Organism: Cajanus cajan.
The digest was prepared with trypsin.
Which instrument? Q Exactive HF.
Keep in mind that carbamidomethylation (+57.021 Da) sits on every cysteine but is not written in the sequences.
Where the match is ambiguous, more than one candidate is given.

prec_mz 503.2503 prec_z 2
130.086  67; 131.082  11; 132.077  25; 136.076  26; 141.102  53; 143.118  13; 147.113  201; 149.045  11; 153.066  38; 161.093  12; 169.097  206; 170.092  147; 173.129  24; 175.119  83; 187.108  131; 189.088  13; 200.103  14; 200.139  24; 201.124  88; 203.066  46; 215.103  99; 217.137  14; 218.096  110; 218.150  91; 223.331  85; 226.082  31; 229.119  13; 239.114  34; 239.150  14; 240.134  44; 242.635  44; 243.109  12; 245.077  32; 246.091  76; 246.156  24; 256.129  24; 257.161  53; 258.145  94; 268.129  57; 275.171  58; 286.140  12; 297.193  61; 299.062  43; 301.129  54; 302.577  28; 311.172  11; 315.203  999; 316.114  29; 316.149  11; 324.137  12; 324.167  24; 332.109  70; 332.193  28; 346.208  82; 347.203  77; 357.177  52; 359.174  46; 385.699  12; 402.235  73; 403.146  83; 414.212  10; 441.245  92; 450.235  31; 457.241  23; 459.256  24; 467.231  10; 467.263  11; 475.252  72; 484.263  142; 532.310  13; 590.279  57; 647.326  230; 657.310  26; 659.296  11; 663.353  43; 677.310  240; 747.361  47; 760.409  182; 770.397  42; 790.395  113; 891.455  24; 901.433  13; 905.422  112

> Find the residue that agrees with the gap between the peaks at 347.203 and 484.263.
Observed difference: 137.060. Matching residue: histidine (H). Residue mass: 137.059.

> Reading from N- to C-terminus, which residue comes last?
Arginine (R).

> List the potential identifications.
NMLYHTAR (prob. 0.99)

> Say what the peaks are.
136.08  imm(Y)
175.12  y1+
218.10  a2+
242.64  y4++
246.09  b2+
246.16  y2+
324.17  y5++
347.20  y3+
359.17  b3+
467.23  y4-NH3+
484.26  y4+
647.33  y5+
659.30  b5+
760.41  y6+
891.46  y7+

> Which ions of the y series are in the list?
y1, y2, y3, y4, y5, y6 and y7.

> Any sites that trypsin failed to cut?
There are none.